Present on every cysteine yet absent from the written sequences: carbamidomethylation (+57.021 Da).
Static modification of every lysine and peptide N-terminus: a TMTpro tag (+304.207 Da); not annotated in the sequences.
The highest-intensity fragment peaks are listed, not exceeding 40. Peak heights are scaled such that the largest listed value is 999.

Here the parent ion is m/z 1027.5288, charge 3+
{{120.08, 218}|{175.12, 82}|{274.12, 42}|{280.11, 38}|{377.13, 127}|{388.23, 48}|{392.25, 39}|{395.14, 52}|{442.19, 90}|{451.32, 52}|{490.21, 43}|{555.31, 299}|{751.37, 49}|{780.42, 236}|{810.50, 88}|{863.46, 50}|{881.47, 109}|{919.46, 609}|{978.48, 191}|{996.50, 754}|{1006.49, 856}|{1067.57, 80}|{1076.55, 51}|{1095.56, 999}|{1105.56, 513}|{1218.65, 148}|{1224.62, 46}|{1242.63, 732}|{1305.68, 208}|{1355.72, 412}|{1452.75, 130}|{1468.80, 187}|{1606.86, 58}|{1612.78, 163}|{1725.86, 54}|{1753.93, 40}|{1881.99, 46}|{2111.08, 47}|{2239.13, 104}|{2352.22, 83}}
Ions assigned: y(1) (175.12); y(3) (388.23); y(6) (751.37); y(8) (919.46); y(9) (1006.49); y(10) (1105.56); y(11) (1218.65); y(12) (1305.68); y(13) (1452.75); y(14) (1612.78); y(15) (1725.86); b(1) (392.25); b(2) (555.31); b(4) (780.42); b(5) (881.47); b(6) (996.50); b(7) (1095.56); b(8) (1242.63); b(9) (1355.72); b(10) (1468.80); b(5)-18 (863.46); b(6)-18 (978.48); b(8)-18 (1224.62); a(7) (1067.57); internal IC (274.12); internal CFS-18 (377.13); internal CFS (395.14); internal PQTD (442.19); imm. F (120.08)
Best match: SYPQTDVFLICFSLVSPASFENVR
Est. probability: 99%
Residues whose order the peaks leave open: P3-Q4, P17-A18, S19-E21, N22-V23

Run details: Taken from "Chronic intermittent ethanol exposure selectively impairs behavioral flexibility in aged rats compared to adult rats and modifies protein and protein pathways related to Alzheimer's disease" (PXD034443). Sampled organism(s): Rattus norvegicus. Young adult (8 weeks) and aged (70 weeks) rats received ethanol or water by gavage every other day ten times, then were tested for spatial memory and behavioral flexibility. Hippocampal proteomes and phosphoproteomes were compared between ethanol- and water-treated rats within each age group using TMTpro multiplexing, with one plex per age group fractionated into many runs. Sample details: material: hippocampus; time: young adult (8 weeks old at start); tmt mix: ethanol gavage and water gavage rats; fraction: 14. Digestion of the proteins employed trypsin. Instrument | Q Exactive HF.